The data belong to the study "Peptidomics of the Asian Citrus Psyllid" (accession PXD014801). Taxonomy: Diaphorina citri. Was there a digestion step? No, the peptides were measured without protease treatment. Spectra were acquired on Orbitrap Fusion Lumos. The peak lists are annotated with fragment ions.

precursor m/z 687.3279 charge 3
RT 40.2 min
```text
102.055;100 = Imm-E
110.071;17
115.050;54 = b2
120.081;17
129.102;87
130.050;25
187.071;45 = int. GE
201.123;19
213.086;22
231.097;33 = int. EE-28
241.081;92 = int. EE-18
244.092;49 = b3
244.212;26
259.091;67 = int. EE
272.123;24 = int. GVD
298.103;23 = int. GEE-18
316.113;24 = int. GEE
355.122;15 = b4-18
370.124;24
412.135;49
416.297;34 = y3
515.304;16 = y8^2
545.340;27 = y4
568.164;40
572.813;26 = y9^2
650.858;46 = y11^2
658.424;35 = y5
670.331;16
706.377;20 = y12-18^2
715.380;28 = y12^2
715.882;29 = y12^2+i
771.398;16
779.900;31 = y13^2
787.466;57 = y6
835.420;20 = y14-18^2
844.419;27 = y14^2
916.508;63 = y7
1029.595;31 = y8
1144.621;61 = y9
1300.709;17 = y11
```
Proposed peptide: GGEEEEEGVDLEELERKI
Chance of being right: 0.99
Modified residues: none; Calculated monoisotopic mass: 2058.9593 Da; Intensity explained: 75%; Backbone bonds with an ion: 13 of 17; Precursor neutral mass: 2058.962 Da